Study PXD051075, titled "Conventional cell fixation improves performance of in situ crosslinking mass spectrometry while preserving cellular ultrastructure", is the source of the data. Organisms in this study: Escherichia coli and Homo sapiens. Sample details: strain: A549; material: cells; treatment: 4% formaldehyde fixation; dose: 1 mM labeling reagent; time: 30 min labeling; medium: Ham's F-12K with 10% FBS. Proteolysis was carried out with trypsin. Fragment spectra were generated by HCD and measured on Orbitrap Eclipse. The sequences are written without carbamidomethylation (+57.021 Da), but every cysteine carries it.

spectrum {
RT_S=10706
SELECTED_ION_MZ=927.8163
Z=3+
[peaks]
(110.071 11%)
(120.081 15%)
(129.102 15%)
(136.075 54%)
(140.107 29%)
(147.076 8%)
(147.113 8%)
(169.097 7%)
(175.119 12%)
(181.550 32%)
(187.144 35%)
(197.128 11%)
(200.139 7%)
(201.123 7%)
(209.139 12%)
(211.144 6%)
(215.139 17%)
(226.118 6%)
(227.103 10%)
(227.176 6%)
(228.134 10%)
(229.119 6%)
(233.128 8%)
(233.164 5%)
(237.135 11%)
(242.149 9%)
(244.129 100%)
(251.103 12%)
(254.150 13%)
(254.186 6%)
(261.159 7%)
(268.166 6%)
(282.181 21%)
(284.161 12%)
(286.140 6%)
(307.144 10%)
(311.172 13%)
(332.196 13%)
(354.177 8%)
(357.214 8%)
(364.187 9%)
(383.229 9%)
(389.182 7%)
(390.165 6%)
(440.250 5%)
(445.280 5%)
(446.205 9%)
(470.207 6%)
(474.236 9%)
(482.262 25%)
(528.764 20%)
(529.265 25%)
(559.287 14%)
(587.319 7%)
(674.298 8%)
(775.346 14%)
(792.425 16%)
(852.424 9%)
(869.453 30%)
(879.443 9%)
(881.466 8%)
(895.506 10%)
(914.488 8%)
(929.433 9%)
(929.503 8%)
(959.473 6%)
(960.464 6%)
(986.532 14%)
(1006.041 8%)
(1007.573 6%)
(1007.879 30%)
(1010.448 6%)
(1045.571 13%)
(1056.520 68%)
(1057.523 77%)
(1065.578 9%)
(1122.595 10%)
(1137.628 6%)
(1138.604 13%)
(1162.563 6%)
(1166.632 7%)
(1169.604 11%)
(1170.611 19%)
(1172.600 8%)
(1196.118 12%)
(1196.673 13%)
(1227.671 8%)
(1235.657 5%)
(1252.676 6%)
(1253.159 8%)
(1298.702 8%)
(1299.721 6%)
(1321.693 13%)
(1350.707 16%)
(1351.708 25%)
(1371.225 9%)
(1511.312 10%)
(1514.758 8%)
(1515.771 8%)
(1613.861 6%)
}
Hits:
- IGPYQPNVPVGIDYVIPK[+56.0262]TGFYCK	probable, 90%
PTMs: propionylation on K18; Chemical formula: C132H197N29O35S; Share of listed intensity explained: 41%; Species: Homo sapiens; Measured neutral mass: 2780.427 Da
Marked peaks: y1 (147.11), y2 (307.14), y3 (470.21), y5 (674.30), y6 (775.35), y7 (959.47), y8 (1056.52), y8 2+ (528.76), y9 (1169.60), b3 (268.17), b5 (559.29), b8 (869.45), b10 (1065.58), b11 (1122.60), b13 (1350.71), y1-H2O (129.10), b8-NH3 (852.42), b19-H2O 2+ (1045.57), int. PVG (254.15), int. GID (286.14), int. PNV (311.17), int. PK[+56.0262]T (383.23), int. PYQ (389.18), int. PK[+56.0262]TG (440.25), int. GPYQ (446.21), int. PVGID (482.26), int. PK[+56.0262]TGF (587.32), F immonium (120.08), Y immonium (136.08), y8 2+ isotope (529.27), y8 isotope (1057.52), b13 isotope (1351.71)